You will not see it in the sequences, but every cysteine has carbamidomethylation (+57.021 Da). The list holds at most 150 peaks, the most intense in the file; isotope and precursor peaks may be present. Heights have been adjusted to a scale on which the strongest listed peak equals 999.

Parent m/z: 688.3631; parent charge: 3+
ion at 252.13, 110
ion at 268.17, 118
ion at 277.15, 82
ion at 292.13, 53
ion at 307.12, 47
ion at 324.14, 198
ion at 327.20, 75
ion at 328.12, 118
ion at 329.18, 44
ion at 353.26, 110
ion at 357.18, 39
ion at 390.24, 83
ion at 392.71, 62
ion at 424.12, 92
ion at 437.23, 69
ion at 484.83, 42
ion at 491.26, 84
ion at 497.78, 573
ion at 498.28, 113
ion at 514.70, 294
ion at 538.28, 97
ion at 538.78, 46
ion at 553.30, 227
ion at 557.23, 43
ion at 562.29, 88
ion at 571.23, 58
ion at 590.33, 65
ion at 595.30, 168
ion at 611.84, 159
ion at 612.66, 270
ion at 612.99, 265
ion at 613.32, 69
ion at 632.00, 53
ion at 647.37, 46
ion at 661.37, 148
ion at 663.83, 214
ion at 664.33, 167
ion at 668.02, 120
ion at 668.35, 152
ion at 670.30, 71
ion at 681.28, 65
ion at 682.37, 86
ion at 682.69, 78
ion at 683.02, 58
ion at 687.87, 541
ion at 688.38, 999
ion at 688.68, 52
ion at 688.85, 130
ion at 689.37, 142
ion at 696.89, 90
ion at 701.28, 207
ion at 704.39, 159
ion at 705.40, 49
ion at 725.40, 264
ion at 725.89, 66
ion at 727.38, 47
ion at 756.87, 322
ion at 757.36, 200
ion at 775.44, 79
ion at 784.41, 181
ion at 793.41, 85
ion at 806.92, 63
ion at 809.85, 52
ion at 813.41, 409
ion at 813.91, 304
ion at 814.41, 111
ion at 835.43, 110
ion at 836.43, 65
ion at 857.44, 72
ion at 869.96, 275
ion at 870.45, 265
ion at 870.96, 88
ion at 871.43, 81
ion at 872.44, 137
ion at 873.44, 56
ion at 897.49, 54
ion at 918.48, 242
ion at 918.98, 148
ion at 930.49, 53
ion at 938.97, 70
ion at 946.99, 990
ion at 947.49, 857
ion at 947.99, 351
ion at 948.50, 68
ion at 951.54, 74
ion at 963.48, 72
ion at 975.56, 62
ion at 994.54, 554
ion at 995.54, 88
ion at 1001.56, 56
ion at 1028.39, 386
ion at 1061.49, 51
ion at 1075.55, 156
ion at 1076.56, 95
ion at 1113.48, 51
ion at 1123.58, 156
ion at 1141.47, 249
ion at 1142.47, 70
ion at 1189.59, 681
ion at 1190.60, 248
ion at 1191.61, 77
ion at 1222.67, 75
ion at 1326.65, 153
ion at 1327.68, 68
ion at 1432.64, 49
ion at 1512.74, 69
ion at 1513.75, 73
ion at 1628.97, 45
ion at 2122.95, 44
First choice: AVGPLIWHPEQSSELMLR - 0.99
Modified residues: none; Formula: C93H147N25O26S; Calculated monoisotopic mass: 2062.0670 Da; Explained intensity: 43%; Precursor neutral mass: 2062.067 Da; Residues whose order the peaks leave open: A1-V2, P9-E10, E14-R18
Peaks accounted for: y5 at 661.37; y7 at 835.43; y8 at 963.48; y10 at 1189.59; y10²⁺ at 595.30; y11 at 1326.65; y11²⁺ at 663.83; y12 at 1512.74; y12²⁺ at 756.87; y13²⁺ at 813.41; y14²⁺ at 869.96; y15²⁺ at 918.48; y15³⁺ at 612.66; y16²⁺ at 946.99; b14-H2O at 1513.75; b14-H2O²⁺ at 757.36; p-H2O³⁺ at 682.37; p-NH3³⁺ at 682.69; int(GPL) at 268.17; int(IWH) at 437.23; int(PLIWH) at 647.37; y15³⁺ iso1 at 612.99; y11²⁺ iso1 at 664.33; p-NH3³⁺ iso1 at 683.02; y13²⁺ iso1 at 813.91; y13²⁺ iso2 at 814.41; y7 iso1 at 836.43; y15²⁺ iso1 at 918.98; y16²⁺ iso1 at 947.49; y16²⁺ iso2 at 947.99; y10 iso1 at 1190.60; y10 iso2 at 1191.61
Likely also present: M[Oxidation]MGHDLPDDLYGAVVEPLGHVSAASR, 4+, precursor 689.08. Ions: y5 at 491.26; y6 at 590.33; b6 at 701.28; y8 at 784.41; y9 at 897.49; y10 at 994.54; b9 at 1028.39; b10 at 1141.47

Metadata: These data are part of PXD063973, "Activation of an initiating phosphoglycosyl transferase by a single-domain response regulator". The sample derives from Myxococcus xanthus DK 1622. Cells grown exponentially in 1% CTT broth; whole-cell SLS lysis, trypsin digest and DIA, or biotin labelling, streptavidin pull-down and on-bead digest with DDA; nanoLC C18, Orbitrap Exploris 480, HCD. Sample conditions: strain: DK1622 background; material: cells. Enzyme used for proteolysis: trypsin. Note that the data were acquired on Orbitrap Exploris 480 with HCD fragmentation.